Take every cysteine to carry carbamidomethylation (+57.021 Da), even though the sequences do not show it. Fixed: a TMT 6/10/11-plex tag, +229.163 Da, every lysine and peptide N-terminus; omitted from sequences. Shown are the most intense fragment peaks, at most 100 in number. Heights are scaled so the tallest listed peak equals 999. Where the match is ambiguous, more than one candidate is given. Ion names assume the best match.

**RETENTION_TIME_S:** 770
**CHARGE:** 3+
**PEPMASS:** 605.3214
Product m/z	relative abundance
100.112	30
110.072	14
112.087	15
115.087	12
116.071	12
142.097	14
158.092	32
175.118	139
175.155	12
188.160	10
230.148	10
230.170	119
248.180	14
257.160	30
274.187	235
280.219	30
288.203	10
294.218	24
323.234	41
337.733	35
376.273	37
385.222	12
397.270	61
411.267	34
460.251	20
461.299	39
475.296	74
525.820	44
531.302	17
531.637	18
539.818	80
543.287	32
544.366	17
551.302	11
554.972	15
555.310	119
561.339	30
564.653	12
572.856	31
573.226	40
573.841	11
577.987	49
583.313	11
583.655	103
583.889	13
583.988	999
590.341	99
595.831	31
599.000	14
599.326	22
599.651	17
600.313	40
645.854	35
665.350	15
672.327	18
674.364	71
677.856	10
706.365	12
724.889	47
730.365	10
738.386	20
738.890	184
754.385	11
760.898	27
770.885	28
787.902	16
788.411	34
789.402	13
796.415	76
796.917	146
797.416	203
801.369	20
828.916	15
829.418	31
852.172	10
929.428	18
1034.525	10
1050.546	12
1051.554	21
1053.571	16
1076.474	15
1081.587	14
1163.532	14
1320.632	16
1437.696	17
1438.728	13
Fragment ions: 175.118 is y1, 274.187 is y2, 460.251 is y4, 294.218 is b1^2, 337.733 is b2^2, 411.267 is b3^2, 475.296 is b4^2, 539.818 is b5^2, 677.856 is b7^2, 706.365 is b8^2, 770.885 is b9^2, 158.092 is y1-NH3, 257.160 is y2-NH3, 385.222 is y3-H2O, 543.287 is y5-CH4SO, 672.327 is y6-CH4SO, 801.369 is y7-CH4SO, 929.428 is y8-CH4SO, 1163.532 is y10-CH4SO, 531.302 is b5-NH3^2, 595.831 is b6-NH3^2, 583.988 is prec-CH4SO^3, 599.651 is prec-NH3^3, 112.087 is imm R-NH3, 230.170 is tag ion
Top candidate: KSFQEEM[Oxidation]GEVR
Est. probability: 99%
Alternative assignments: n/a
Modified residues: oxidation on M7
Calculated mass: 1812.9446 Da
Intensity explained: 49%
Species: Gallus gallus
Order not fixed by the main ion series: E6-M7

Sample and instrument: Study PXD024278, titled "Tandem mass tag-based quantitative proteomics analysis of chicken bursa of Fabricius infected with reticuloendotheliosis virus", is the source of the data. Biological source: Gallus gallus. Recorded for this sample: strain: specific-pathogen-free chicken; material: bursa of Fabricius; fraction: 8. Enzyme used for proteolysis: trypsin. MS2 spectra: HCD, acquired on Q Exactive Plus.